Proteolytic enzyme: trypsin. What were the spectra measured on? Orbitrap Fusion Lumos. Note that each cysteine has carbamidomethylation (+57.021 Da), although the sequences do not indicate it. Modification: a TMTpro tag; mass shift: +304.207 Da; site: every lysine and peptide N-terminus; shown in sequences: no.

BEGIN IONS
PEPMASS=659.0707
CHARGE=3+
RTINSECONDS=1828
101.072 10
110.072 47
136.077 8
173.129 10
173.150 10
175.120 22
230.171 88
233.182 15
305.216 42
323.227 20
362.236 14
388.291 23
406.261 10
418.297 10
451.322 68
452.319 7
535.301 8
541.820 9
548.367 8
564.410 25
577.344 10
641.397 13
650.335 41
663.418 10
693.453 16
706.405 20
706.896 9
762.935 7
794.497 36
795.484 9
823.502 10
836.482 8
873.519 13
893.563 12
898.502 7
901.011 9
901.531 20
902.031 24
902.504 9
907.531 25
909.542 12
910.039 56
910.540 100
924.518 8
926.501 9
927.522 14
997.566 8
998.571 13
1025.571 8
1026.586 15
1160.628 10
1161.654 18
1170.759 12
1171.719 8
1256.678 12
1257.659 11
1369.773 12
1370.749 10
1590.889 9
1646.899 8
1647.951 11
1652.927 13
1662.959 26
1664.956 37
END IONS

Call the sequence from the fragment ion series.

The precursor m/z of 659.0707 at charge 3+ translates to a neutral mass of 1974.190 Da.

y fragments, read from the C-terminus, starting with one water and one proton (19.018):
y1 451.322: +432.304 = K(+304.21)
y2 564.410: +113.088 = L/I
y3 693.453: +129.043 = E
y4 794.497: +101.044 = T
y5 893.563: +99.066 = V
MH+ exceeds the last y ion by 1081.63, corresponding to unidentified residues

b ladder from the N-terminus, baseline proton = 1.007:
b1 406.261: +405.254 = T with the terminal +304.21
b2 535.301: +129.040 = E
b3 650.335: +115.034 = D

Between the cleavages of b 650.335 and y 893.563, by the precursor mass: 432.31 = K(+304.21)

The matched peptide reads TEDKVTELK and has a calculated mass of 1974.182 Da. Caveat: nothing in these steps tells L from I.

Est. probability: 99%
Marked peaks:
305.216: tag ion
406.261: b1
451.322: y1
535.301: b2
541.820: b4++
564.410: y2
650.335: b3
693.453: y3
706.405: b7++
762.935: b8++
794.497: y4
893.563: y5